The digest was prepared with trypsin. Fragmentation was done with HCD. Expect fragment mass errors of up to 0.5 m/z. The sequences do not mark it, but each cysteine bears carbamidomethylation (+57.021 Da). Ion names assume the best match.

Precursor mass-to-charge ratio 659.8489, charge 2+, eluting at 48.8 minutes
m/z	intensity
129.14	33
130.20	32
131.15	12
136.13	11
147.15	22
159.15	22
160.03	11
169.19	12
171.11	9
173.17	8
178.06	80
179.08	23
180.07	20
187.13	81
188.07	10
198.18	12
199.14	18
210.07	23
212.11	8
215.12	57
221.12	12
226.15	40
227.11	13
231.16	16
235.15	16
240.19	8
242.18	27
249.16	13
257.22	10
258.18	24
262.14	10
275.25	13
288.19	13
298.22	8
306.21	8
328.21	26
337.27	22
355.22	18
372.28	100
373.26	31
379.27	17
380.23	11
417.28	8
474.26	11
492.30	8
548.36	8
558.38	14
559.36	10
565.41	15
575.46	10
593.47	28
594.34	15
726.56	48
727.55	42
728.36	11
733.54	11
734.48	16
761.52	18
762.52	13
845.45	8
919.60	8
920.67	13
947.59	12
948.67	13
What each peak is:
y1-H2O	129.14
y1	147.15
immonium W	159.15
a2	187.13
b2	215.12
y2-H2O	257.22
y2-NH3	258.18
y2	275.25
b3	328.21
y3-NH3	355.22
y3	372.28
y3 M+1	373.26
y4	558.38
y6	726.56
b7	761.52
a8	919.60
b8	947.59
Rank 1: DVLQHPAWPQK
Match confidence: confident
Alternative assignments: none
PTMs: none; Bonds covered: 7 of 10; Precursor neutral mass: 1317.683 Da; Order taken from the database: D1-V2, Q4-H5, P6-A7